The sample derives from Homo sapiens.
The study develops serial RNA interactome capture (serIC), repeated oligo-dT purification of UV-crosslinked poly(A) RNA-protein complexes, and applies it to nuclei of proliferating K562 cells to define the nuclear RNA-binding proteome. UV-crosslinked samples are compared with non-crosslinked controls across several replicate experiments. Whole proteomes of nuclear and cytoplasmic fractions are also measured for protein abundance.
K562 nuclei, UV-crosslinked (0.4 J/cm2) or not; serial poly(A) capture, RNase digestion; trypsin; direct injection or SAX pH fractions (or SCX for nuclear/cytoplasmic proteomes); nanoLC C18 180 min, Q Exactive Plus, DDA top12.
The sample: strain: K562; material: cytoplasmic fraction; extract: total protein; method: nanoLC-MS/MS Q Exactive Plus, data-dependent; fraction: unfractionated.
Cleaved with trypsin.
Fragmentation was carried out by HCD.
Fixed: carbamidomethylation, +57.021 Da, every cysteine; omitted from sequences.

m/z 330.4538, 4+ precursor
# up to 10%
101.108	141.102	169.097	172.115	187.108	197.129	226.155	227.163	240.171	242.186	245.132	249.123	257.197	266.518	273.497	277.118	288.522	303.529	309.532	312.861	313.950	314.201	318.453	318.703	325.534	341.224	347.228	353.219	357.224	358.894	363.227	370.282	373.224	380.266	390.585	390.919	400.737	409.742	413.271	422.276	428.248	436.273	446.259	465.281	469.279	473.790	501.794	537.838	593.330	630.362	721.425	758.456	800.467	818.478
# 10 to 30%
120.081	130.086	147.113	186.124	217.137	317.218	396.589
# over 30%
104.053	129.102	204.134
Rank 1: MLKKPKFELGK
Est. probability: 0.99
Modified residues: none
Chemical formula: C62H107N15O14S
Monoisotopic mass: 1317.7843 Da
Precursor mass error: +1.4 ppm
Bond coverage: 10 of 10
Protein: Small ribosomal subunit protein eS1 (RPS3A, P61247)
Position in protein: 217-227
Protein's organism: Homo sapiens
Explained peaks:
147.113: y(1)
204.134: y(2)
317.218: y(3)
446.259: y(4)
593.330: y(5)
721.425: y(6)
818.478: y(7)
409.742: y(7)(2+)
273.497: y(7)(3+)
473.790: y(8)(2+)
537.838: y(9)(2+)
358.894: y(9)(3+)
396.589: y(10)(3+)
245.132: b(2)
373.224: b(3)
501.794: b(8)(2+)
129.102: y(1)-H2O
130.086: y(1)-NH3
186.124: y(2)-H2O
187.108: y(2)-NH3
428.248: y(4)-H2O
800.467: y(7)-H2O
400.737: y(7)-H2O(2+)
465.281: y(8)-NH3(2+)
217.137: a(2)
226.155: int. KP
242.186: int. LK
249.123: int. FE-CO
257.197: int. KK
277.118: int. FE
370.282: int. LKK
101.108: imm(K)
104.053: imm(M)
120.081: imm(F)